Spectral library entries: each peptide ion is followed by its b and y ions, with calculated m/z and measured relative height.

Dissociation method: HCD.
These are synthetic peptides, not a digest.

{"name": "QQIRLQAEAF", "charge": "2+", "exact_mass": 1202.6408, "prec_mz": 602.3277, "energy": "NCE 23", "peak_mz": [166.0863, 237.1234, 419.7483, 437.2031, 484.2696, 519.7881, 767.4523, 834.4468, 838.4894, 947.5309, 967.5320, 1038.5691], "intensity": [100, 77, 7, 26, 69, 79, 22, 12, 25, 20, 47, 26], "assignment": ["y1", "y2", "b7^2", "y4", "b8^2", "b9^2", "b6", "y7", "b7", "y8", "b8", "b9"]}

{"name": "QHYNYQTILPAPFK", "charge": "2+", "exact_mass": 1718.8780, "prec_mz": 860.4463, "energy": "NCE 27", "peak_mz": [147.1128, 266.1248, 294.1812, 391.2340, 429.1881, 462.2711, 543.2310, 559.3239, 672.4079, 706.2944, 785.4920, 796.4170, 834.3529, 886.5397, 935.4006, 1014.5983, 1048.4846, 1161.5687, 1177.6616, 1291.7045, 1329.6586, 1454.7678], "intensity": [8, 28, 6, 83, 17, 9, 3, 100, 41, 6, 10, 21, 5, 24, 3, 20, 9, 15, 22, 30, 7, 52], "assignment": ["y1", "b2", "y2", "y3", "b3", "y4", "b4", "y5", "y6", "b5", "y7", "y13^2", "b6", "y8", "b7", "y9", "b8", "b9", "y10", "y11", "b11", "y12"]}

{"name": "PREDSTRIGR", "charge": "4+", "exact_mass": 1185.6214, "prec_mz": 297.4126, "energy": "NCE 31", "peak_mz": [127.5842, 173.1159, 175.1190, 192.1055, 232.1404, 249.6190, 251.1664, 254.1611, 293.1350, 301.6903, 338.1772, 345.2063, 363.8635, 383.2037, 402.7198, 467.2411, 498.2307, 501.3256, 585.2627], "intensity": [2, 1, 23, 3, 44, 14, 9, 34, 2, 30, 5, 100, 76, 3, 30, 29, 9, 1, 3], "assignment": ["b2^2", "y3^2", "y1", "b3^2", "y2", "b4^2", "y4^2", "b2", "b5^2", "y5^2", "b9^3", "y6^2", "y9^3", "b3", "y7^2", "y8^2", "b4", "y4", "b5"]}

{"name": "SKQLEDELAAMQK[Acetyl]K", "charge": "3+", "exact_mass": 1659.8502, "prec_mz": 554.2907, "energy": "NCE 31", "peak_mz": [147.1128, 216.1343, 288.6623, 317.2183, 324.1809, 344.1928, 359.6995, 415.6982, 445.2769, 457.2769, 576.3174, 586.3195, 647.3545, 701.3464, 718.3916, 830.3890, 831.4757, 943.4731, 1014.5102, 1085.5474], "intensity": [7, 10, 12, 33, 8, 4, 5, 8, 25, 8, 75, 7, 100, 20, 87, 60, 10, 27, 12, 4], "assignment": ["y1", "b2", "y4^2", "y2", "y5^2", "b3", "y6^2", "b7^2", "y3", "b4", "y4", "b5", "y5", "b6", "y6", "b7", "y7", "b8", "b9", "b10"]}

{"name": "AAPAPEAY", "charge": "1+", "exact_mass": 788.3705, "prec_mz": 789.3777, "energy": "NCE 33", "peak_mz": [182.0812, 240.1343, 253.1183, 311.1714, 382.1609, 479.2137, 537.2667, 550.2507, 608.3038, 647.3035, 718.3406], "intensity": [5, 21, 5, 6, 5, 100, 3, 8, 3, 27, 2], "assignment": ["y1", "b3", "y2", "b4", "y3", "y4", "b6", "y5", "b7", "y6", "y7"]}

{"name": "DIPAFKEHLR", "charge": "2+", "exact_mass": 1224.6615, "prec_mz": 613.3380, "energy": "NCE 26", "peak_mz": [175.1190, 229.1183, 415.2376, 425.2619, 450.7561, 499.2825, 554.3045, 555.8246, 682.3995, 829.4679, 900.5050, 997.5578], "intensity": [1, 3, 2, 1, 1, 100, 2, 8, 2, 2, 2, 8], "assignment": ["y1", "b2", "y6^2", "y3", "y7^2", "y8^2", "y4", "y9^2", "y5", "y6", "y7", "y8"]}